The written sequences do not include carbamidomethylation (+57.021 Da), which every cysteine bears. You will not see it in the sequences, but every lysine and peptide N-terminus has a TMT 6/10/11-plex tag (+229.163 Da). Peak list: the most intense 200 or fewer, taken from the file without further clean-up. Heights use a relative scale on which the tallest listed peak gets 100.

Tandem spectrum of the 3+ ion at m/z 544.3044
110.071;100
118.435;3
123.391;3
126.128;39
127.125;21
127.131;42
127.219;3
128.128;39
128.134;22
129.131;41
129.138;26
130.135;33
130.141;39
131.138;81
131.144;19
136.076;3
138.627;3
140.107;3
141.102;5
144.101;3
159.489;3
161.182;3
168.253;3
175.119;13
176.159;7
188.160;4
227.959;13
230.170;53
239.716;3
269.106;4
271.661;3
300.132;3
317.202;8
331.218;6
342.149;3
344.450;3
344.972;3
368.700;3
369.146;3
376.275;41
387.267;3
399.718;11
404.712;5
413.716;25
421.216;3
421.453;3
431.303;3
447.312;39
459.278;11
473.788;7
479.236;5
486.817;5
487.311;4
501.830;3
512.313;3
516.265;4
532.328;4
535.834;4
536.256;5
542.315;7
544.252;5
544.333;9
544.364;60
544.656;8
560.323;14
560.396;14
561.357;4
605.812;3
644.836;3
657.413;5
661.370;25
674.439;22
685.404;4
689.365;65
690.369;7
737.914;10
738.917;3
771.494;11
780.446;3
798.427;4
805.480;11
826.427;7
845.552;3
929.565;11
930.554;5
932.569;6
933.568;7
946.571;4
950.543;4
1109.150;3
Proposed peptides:
#1 TQTEHMNLAK: 99%
Mods: only the fixed ones | Backbone bonds with an ion: 9 of 9 | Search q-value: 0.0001 | Source protein: Small ribosomal subunit protein uS7m (mRpS7, Q9VKX4) | Residues: 99-108
Peak assignments:
110.071,H immonium
126.128,reporter
127.125,reporter
127.131,reporter
128.128,reporter
128.134,reporter
129.131,reporter
129.138,reporter
130.135,reporter
130.141,reporter
131.138,reporter
131.144,reporter
230.170,cleaved tag
269.106,internal HM
331.218,b(1)
376.275,y(1)
404.712,b(5)-H2O²⁺
413.716,b(5)²⁺
447.312,y(2)
459.278,b(2)
479.236,b(6)²⁺
532.328,a(3)
536.256,b(7)²⁺
542.315,b(3)-H2O
560.323,b(3)
560.396,y(3)
657.413,y(4)-NH3
661.370,a(4)
674.439,y(4)
689.365,b(4)
690.369,b(4) isotope
798.427,a(5)
805.480,y(5)
826.427,b(5)

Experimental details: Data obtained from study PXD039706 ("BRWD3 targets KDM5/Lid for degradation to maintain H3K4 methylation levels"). Biological source: Drosophila melanogaster. Conditions of this sample: material: embryos; time: 18-24 h after egg laying; extract: anti-HA immunoprecipitation; mixed conditions: BRWD3-HA IP and Oregon-R control IP, 3 replicates each. Protease: trypsin. Peptides were fragmented with HCD and the spectra were recorded on Orbitrap Fusion.